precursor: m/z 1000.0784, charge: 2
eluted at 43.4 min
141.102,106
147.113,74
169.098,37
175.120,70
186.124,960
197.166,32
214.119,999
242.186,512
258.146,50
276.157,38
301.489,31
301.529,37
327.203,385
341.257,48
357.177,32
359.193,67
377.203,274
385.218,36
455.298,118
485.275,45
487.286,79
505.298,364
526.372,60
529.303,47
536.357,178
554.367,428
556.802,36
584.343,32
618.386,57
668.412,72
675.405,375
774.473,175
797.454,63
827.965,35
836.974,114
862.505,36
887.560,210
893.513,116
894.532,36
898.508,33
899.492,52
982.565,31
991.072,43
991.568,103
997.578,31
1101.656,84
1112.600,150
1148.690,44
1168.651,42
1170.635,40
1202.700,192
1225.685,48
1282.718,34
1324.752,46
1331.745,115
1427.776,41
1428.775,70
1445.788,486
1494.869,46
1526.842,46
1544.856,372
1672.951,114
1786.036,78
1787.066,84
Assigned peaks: 147.11 -> y1; 186.12 -> a2; 214.12 -> b2; 242.19 -> int(LK); 258.15 -> y2-H2O; 276.16 -> y2; 327.20 -> b3; 341.26 -> int(VLK); 359.19 -> y3-H2O; 377.20 -> y3; 455.30 -> b4; 487.29 -> y4-H2O; 505.30 -> y4; 526.37 -> a5; 536.36 -> b5-H2O; 554.37 -> b5; 556.80 -> b10 2+; 618.39 -> y5; 668.41 -> b6; 675.41 -> y6; 774.47 -> y7; 797.45 -> b7; 836.97 -> y15 2+; 862.51 -> b16 2+; 887.56 -> y8; 893.51 -> y16 2+; 898.51 -> b8; 991.07 -> p-H2O 2+; 991.57 -> p-NH3 2+; 997.58 -> b9; 1101.66 -> y10; 1112.60 -> b10; 1202.70 -> y11; 1225.69 -> b11; 1324.75 -> b12; 1331.75 -> y12; 1427.78 -> y13-H2O; 1428.78 -> y13-NH3; 1445.79 -> y13; 1494.87 -> b14; 1526.84 -> y14-H2O; 1544.86 -> y14; 1672.95 -> y15; 1786.04 -> y16
Rank 1: (+57.02)-GVLKVNETVDIVGIKTEK
How sure: 70%
Competing matches: something unlisted (prob. 30%)

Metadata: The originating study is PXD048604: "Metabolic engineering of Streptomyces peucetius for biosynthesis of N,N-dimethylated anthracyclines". The sample material stems from Streptomyces peucetius subsp. caesius. Protease used: trypsin. Fragmentation: HCD; instrument: Q Exactive HF.